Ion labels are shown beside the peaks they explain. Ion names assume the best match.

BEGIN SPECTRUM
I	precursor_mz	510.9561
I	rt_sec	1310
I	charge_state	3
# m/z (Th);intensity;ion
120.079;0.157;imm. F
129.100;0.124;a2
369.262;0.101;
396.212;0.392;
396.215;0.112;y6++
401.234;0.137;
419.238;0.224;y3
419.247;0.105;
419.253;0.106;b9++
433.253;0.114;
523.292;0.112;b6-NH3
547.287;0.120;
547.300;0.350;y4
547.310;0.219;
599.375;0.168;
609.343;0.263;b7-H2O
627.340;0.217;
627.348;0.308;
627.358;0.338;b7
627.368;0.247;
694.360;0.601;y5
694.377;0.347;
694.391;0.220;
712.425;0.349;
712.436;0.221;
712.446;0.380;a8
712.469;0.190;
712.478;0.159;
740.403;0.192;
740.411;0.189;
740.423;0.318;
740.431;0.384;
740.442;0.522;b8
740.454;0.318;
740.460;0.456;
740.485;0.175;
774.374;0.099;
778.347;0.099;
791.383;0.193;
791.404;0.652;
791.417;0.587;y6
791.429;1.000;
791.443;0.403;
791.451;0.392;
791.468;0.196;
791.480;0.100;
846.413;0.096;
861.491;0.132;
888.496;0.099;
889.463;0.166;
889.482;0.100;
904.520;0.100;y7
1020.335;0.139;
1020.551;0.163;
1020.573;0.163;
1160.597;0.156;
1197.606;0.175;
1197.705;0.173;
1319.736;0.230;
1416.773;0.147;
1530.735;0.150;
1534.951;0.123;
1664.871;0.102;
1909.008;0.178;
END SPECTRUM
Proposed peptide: GVVRGASIPFQFRP [90%]
Formula: C71H111N21O17
Theoretical neutral mass: 1529.8467 Da
Precursor mass error: -0.1 ppm
Intensity explained: 26%
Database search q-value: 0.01
Source protein: Calcium-binding and coiled-coil domain-containing protein 2 (CALCOCO2, Q13137)
Protein's organism: Homo sapiens
Neutral mass: 1529.846 Da

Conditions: The biological material was derived from Homo sapiens. Sample details: run type: fraction series; strain: IHW09013; material: HLA-homozygous B lymphoblastoid cells; medium: RPMI with 15% fetal bovine serum and sodium pyruvate; extract: HLA-DQ-bound peptides (SPVL3 antibody affinity eluate); fraction: RP-HPLC fraction 23. The workflow contained no protease digestion step. The mass spectrometer was TripleTOF 5600.